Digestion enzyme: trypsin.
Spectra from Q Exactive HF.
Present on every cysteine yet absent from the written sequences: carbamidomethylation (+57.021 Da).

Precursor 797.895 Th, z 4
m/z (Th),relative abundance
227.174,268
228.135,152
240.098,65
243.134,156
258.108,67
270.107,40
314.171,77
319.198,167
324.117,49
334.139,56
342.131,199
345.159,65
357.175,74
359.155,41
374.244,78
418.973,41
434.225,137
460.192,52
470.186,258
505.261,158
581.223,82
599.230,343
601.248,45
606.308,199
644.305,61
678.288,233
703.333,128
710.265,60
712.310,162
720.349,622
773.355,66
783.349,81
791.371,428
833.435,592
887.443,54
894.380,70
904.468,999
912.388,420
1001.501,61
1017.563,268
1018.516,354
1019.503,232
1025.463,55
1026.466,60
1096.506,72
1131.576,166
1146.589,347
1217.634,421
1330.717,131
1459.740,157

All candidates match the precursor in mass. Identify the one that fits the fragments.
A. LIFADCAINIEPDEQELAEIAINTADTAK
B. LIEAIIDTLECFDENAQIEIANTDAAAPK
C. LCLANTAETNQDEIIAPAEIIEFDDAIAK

LIFADCAINIEPDEQELAEIAINTADTAK, candidate A. The b and y ion matches total 17 for A, 1 for B and 0 for C.

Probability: 99%
Assignments: b2 227.174, internal-IN 228.135, internal-EQ-H2O 240.098, internal-IE 243.134, internal-EQ 258.108, internal-ELA 314.171, y3 319.198, internal-EPD-H2O 324.117, internal-FAD 334.139, internal-EPD 342.131, internal-CAI 345.159, internal-NIE 357.175, internal-ADTA 359.155, b3 374.244, y4 434.225, internal-PDEQ 470.186, y5 505.261, internal-PDEQE 599.230, y6 606.308, y7-NH3 703.333, internal-PDEQEL 712.310, b6 720.349, b7-H2O 773.355, b7 791.371, y8 833.435, y9-NH3 887.443, b8 904.468, y10 1017.563, b9 1018.516, b10 1131.576, y11 1146.589, y12 1217.634, y13 1330.717, y14 1459.740